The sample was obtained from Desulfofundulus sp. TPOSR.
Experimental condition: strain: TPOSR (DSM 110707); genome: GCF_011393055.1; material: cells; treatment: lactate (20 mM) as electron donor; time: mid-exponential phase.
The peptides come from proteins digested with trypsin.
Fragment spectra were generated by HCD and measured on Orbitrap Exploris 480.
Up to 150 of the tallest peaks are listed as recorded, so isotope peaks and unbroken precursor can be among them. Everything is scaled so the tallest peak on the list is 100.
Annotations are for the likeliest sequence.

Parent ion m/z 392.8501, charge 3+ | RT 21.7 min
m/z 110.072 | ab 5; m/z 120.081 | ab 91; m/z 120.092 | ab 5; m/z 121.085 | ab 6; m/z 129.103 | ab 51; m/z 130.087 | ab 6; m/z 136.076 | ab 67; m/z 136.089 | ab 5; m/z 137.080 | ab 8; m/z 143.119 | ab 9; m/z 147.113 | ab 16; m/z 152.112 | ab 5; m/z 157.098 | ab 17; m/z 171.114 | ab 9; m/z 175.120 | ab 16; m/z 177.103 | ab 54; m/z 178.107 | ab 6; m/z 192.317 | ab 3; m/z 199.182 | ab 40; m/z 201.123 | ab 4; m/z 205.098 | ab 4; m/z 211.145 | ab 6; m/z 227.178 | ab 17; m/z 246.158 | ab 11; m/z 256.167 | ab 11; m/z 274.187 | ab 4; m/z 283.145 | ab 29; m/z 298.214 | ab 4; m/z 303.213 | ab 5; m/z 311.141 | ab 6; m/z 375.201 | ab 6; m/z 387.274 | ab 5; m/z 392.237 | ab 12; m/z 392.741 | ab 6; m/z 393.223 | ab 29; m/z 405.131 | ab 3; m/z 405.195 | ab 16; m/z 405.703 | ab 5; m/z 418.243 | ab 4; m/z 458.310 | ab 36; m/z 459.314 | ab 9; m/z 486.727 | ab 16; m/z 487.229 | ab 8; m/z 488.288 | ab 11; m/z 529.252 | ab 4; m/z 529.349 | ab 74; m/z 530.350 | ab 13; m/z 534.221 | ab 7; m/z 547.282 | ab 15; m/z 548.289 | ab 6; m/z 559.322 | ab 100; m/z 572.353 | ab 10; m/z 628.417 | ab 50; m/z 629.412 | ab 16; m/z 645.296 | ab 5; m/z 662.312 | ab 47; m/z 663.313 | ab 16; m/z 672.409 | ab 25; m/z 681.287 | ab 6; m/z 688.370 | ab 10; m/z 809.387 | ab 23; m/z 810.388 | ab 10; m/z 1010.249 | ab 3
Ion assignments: 147.113 y1; 303.213 y2; 152.112 y2^2; 418.243 y3; 547.282 y4; 662.312 y5; 809.387 y6; 405.195 y6^2; 486.727 y7^2; 205.098 b2; 129.103 y1-18; 130.087 y1-17; 645.296 y5-17; 177.103 a2; 120.081 immonium F; 136.076 immonium Y; 121.085 immonium F isotope; 137.080 immonium Y isotope; 178.107 a2 isotope; 487.229 y7^2 isotope; 548.289 y4 isotope; 663.313 y5 isotope; 810.388 y6 isotope
Proposed peptide: GFYFDEDRK 0.99
PTMs: none; Elemental formula: C54H73N13O17; Precursor error: +3.2 ppm; Bonds covered: 7 of 8; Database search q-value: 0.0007; Precursor neutral mass: 1175.528 Da; Order taken from the database: G1-F2